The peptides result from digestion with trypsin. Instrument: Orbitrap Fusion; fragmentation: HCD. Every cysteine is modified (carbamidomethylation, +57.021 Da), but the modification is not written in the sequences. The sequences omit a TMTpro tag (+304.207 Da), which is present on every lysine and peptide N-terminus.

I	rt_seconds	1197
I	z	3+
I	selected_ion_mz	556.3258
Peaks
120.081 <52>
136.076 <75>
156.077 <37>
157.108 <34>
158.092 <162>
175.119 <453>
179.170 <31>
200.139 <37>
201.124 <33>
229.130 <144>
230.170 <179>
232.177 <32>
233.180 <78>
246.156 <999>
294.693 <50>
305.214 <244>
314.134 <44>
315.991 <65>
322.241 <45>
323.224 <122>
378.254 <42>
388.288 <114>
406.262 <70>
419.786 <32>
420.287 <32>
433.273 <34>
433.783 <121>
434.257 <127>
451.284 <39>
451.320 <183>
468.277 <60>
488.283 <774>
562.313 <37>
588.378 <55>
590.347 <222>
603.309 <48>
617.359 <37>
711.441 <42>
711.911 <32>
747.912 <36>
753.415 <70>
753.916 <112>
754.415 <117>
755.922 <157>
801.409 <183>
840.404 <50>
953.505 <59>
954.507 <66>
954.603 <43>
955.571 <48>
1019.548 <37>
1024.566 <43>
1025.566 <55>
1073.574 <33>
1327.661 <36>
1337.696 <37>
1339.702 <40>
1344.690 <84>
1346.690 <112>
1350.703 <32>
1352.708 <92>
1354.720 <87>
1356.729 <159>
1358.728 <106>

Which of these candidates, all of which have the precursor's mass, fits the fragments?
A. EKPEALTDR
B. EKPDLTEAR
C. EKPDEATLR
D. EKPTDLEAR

D (EKPTDLEAR). For the b and y ions, the match counts are 5 for A, 6 for B, 5 for C and 9 for D.

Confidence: 0.99
Peaks accounted for:
  246.156 y2
  488.283 y4
  175.119 y1
  305.214 whole tag
  590.347 b5++
  801.409 y7
  158.092 y1-NH3
  229.130 y2-NH3
  434.257 b1
  433.783 b2++
  406.262 a1
  603.309 y5
  314.134 internal PTD
  617.359 y8++
  157.108 y1-H2O